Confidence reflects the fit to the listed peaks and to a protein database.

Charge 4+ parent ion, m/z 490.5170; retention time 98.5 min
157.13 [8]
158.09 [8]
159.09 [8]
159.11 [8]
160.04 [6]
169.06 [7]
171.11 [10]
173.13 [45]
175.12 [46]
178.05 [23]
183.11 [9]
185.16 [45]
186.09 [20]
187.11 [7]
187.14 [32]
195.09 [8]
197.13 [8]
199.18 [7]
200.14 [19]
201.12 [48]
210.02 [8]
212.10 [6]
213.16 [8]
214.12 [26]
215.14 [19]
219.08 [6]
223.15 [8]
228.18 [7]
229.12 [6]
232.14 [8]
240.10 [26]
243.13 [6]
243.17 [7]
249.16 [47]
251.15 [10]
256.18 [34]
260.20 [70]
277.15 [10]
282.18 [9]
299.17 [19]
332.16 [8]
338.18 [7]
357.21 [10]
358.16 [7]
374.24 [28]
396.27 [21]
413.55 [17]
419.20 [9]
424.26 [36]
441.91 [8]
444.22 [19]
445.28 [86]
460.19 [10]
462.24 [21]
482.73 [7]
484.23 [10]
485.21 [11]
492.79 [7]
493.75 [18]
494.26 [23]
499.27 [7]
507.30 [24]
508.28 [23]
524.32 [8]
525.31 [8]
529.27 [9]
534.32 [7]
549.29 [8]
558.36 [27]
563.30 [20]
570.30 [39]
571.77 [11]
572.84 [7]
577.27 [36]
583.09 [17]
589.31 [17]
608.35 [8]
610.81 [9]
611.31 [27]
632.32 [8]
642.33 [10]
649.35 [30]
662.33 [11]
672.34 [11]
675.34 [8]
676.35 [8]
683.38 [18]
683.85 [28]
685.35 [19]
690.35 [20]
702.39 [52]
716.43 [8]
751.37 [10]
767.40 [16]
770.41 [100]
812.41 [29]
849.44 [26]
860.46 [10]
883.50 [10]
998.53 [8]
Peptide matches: {"RVPATTLYAHFEQANIK": "99%"}
Modified residues: none | Chemical formula: C89H139N25O25 | Precursor mass error: +0.8 ppm | Intensity explained: 27% | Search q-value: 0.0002 | Protein match: Nuclear pore complex protein Nup54 (Nup54, Q8BTS4) | Location: 258-274 | Protein's organism: Mus musculus | Residues the ladder does not order: R1-V2, P3-A4, T6-L7, F11-Q13, I16-K17
Labelled peaks:
228.18,a2
243.17,y2-NH3
256.18,b2
260.20,y2
299.17,ANI internal
357.21,y3-NH3
374.24,y3
396.27,a4
424.26,b4
445.28,y4
493.75,y8++
494.26,y8++ M+1
507.30,b5-H2O
508.28,b5-NH3
525.31,b5
529.27,y9++
608.35,b6-H2O
610.81,y10++
685.35,y6-NH3
849.44,y7

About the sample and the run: The sample analysed here came from Mus musculus. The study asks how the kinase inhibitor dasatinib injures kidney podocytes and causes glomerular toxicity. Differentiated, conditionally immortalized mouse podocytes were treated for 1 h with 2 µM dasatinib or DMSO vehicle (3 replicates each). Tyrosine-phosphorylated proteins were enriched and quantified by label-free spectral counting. Sample conditions: strain: conditionally immortalized mouse podocyte line; material: differentiated podocytes (cultured cells); treatment: dasatinib; dose: 2 µM; time: 1 h treatment; extract: phosphotyrosine immunoprecipitation, in-gel trypsin digest. Peptides were produced with trypsin as the protease. Note that the instrument was Q Exactive.